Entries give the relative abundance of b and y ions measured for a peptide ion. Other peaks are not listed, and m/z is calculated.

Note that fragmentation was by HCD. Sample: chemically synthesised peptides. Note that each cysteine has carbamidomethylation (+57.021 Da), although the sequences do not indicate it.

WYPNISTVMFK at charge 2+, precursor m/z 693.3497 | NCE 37
[1036.550 100] "y9"|[712.370 69] "y6"|[425.222 55] "y3"|[294.181 52] "y2"|[939.497 50] "y8"|[825.454 40] "y7"|[625.338 29] "y5"|[147.113 29] "y1"
[524.290 28] "y4"|[518.778 23] "y9^2+"|[350.150 9] "b2"|[1199.613 3] "y10"

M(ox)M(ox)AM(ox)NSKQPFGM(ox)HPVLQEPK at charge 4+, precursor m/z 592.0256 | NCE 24
[698.358 100] "y12^2+"|[691.008 44] "y18^3+"|[405.740 34] "y7^2+"|[244.166 31] "y2"|[667.329 21] "y17^3+"|[465.908 19] "y12^3+"|[810.472 18] "y7"|[485.693 15] "b8^2+"
[707.979 14] "b18^3+"|[778.312 12] "b13^2+"|[519.210 11] "b13^3+"|[842.320 9] "b7"|[762.387 9] "y13^2+"|[649.832 9] "y11^2+"|[295.078 9] "b2"|[740.020 7] "y19^3+"
[614.351 7] "y5"|[714.226 6] "b6"|[551.292 5] "y14^3+"|[618.317 4] "y16^3+"|[474.269 4] "y8^2+"|[508.594 4] "y13^3+"|[147.113 3] "y1"|[970.379 3] "b8"
[627.194 3] "b5"|[664.965 3] "b17^3+"|[366.115 3] "b3"|[826.435 3] "y14^2+"|[513.151 2] "b4"|[421.664 2] "b7^2+"|[709.782 2] "b12^2+"|[622.279 2] "b16^3+"
[373.208 1] "y3"

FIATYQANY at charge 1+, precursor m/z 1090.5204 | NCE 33
[261.160 100] "b2"|[332.197 50] "b3"|[433.245 36] "b4"|[296.124 20] "y2"|[495.220 9] "y4"|[367.161 8] "y3"|[596.308 7] "b5"|[724.366 6] "b6"
[658.283 4] "y5"|[795.404 3] "b7"|[182.081 3] "y1"

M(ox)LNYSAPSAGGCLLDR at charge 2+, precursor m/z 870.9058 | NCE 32
[1045.510 100] "y10"|[1203.579 35] "y12"|[261.127 33] "b2"|[375.170 26] "b3"|[1116.547 26] "y11"|[1366.642 14] "y13"|[175.119 14] "y1"|[538.233 11] "b4"
[790.388 11] "y7"|[1480.685 9] "y14"|[861.425 6] "y8"|[523.258 5] "y10^2+"|[948.457 5] "y9"|[290.146 3] "y2"|[403.230 3] "y3"|[625.265 3] "b5"
[733.366 3] "y6"|[696.302 2] "b6"|[516.314 2] "y4"|[558.777 1] "y11^2+"|[676.345 1] "y5"|[1593.769 1] "y15"

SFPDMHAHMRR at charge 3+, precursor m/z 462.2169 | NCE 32
[575.771 100] "y9^2+"|[462.261 91] "y3"|[175.119 64] "y1"|[469.732 60] "y7^2+"|[527.245 37] "y8^2+"|[404.211 14] "y6^2+"|[649.306 3] "y10^2+"|[335.682 3] "y5^2+"
[599.319 3] "y4"

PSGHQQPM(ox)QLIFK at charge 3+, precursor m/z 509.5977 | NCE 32
[318.148 100] "b6^2+"|[147.113 94] "y1"|[294.181 93] "y2"|[446.752 77] "y7^2+"|[892.496 71] "y7"|[635.290 68] "b6"|[504.222 62] "b9^2+"|[507.231 55] "b5"
[715.366 53] "y12^2+"|[560.764 53] "b10^2+"|[379.172 46] "b4"|[254.119 30] "b5^2+"|[204.136 24] "y3^2+"|[643.340 24] "y10^2+"|[671.850 23] "y11^2+"|[440.193 20] "b8^2+"
[617.306 19] "b11^2+"|[795.443 19] "y6"|[407.265 18] "y3"|[648.408 16] "y5"|[185.092 15] "b2"|[520.349 13] "y4"|[366.675 11] "b7^2+"

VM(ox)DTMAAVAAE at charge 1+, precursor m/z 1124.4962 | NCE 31
[736.300 100] "b7"|[463.186 44] "b4"|[665.263 41] "b6"|[362.138 37] "b3"|[247.111 26] "b2"|[835.369 22] "b8"|[594.226 17] "b5"|[906.406 11] "b9"
[878.392 7] "y9"|[148.060 5] "y1"|[290.135 4] "y3"|[219.098 4] "y2"

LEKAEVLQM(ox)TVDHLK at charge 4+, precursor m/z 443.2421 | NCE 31
[512.283 100] "y4"|[670.377 86] "b6"|[712.399 69] "y6"|[147.113 66] "y1"|[611.351 64] "y5"|[243.134 57] "b2"|[397.256 50] "y3"|[571.309 47] "b5"
[260.197 33] "y2"|[700.366 32] "y12^2+"|[859.434 29] "y7"|[442.266 17] "b4"|[456.263 17] "b8^2+"|[783.461 16] "b7"|[392.234 13] "b7^2+"|[430.221 12] "y7^2+"
[371.229 10] "b3"|[335.692 10] "b6^2+"|[356.703 9] "y6^2+"|[580.305 8] "b10^2+"|[367.530 8] "y9^3+"|[600.326 8] "y10^2+"|[529.781 7] "b9^2+"|[306.179 7] "y5^2+"
[987.493 6] "y8"|[664.848 5] "y11^2+"|[911.520 5] "b8"|[286.158 4] "b5^2+"|[552.959 4] "y14^3+"|[509.945 3] "y13^3+"|[467.247 3] "y12^3+"|[541.952 3] "b14^3+"
[256.645 3] "y4^2+"

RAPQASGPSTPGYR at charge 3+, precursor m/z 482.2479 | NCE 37
[492.257 100] "y4"|[453.257 57] "b4"|[668.347 41] "b7"|[680.336 35] "y6"|[524.294 29] "b5"|[777.389 25] "y7"|[593.304 22] "y5"|[834.410 22] "y8"
[228.146 21] "b2"|[246.632 20] "y4^2+"|[611.326 17] "b6"|[395.204 16] "y3"|[297.156 16] "y5^2+"|[227.132 16] "b4^2+"|[175.119 15] "y1"|[921.442 7] "y9"
[389.198 6] "y7^2+"|[163.103 5] "b3^2+"|[262.651 4] "b5^2+"|[338.182 3] "y2"|[325.198 3] "b3"|[992.480 2] "y10"|[852.432 2] "b9"|[306.167 2] "b6^2+"
[334.677 1] "b7^2+"|[953.480 1] "b10"|[417.709 1] "y8^2+"|[383.204 1] "b8^2+"|[477.244 1] "b10^2+"

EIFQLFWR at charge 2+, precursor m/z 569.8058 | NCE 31
[896.478 100] "y6"|[621.351 88] "y4"|[508.267 60] "y3"|[749.409 55] "y5"|[175.119 27] "y1"|[361.198 25] "y2"|[243.134 18] "b2"|[448.742 4] "y6^2+"
[390.202 4] "b3"|[1009.562 3] "y7"|[518.261 3] "b4"|[631.345 3] "b5"

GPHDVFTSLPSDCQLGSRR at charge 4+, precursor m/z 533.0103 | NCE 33
[588.283 100] "y10^2+"|[392.524 20] "y10^3+"|[438.727 19] "y7^2+"|[539.757 17] "y9^2+"|[175.119 7] "y1"|[688.341 7] "y12^2+"|[155.081 6] "b2"|[841.384 6] "b8"
[496.241 6] "y8^2+"|[644.825 4] "y11^2+"|[506.236 3] "b5"|[653.304 3] "b6"|[738.865 2] "y13^2+"|[954.468 2] "b9"|[421.196 2] "b8^2+"|[407.167 2] "b4"
[754.352 1] "b7"|[475.274 1] "y4"|[292.140 1] "b3"

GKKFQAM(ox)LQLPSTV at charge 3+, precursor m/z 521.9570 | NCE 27
[581.326 100] "b10^2+"|[118.086 42] "y1"|[219.134 37] "y2"|[723.892 30] "b13^2+"|[673.368 29] "b12^2+"|[524.784 29] "b9^2+"|[629.852 18] "b11^2+"|[403.219 15] "y4"
[1161.645 11] "b10"|[186.124 6] "b2"|[404.213 5] "b7^2+"|[460.755 5] "b8^2+"|[589.346 4] "b5"|[1048.561 4] "b9"|[920.502 4] "b8"|[660.383 3] "b6"
[807.418 3] "b7"|[306.166 2] "y3"|[314.219 1] "b3"

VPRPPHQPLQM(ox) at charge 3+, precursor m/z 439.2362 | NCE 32
[406.730 100] "b7^2+"|[166.053 57] "y1"|[684.394 45] "b6"|[812.453 38] "b7"|[455.256 26] "b8^2+"|[511.798 22] "b9^2+"|[342.701 13] "b6^2+"|[353.230 9] "b3"
[225.645 4] "b4^2+"|[294.112 4] "y2"|[575.828 3] "b10^2+"|[504.249 3] "y4"|[450.282 2] "b4"|[560.290 2] "y9^2+"|[197.128 1] "b2"|[1022.589 1] "b9"

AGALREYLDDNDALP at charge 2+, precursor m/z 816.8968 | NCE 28
[667.305 100] "b12^2+"|[702.823 38] "b13^2+"|[1404.639 36] "b13"|[116.071 33] "y1"|[1517.723 19] "b14"|[874.478 19] "b8"|[229.155 17] "y2"|[1333.602 10] "b12"
[761.394 10] "b7"|[989.505 10] "b9"|[552.770 6] "b10^2+"|[609.791 6] "b11^2+"|[759.365 5] "b14^2+"|[598.331 4] "b6"|[469.288 2] "b5"|[495.256 2] "b9^2+"
[200.103 2] "b3"|[1218.575 1] "b11"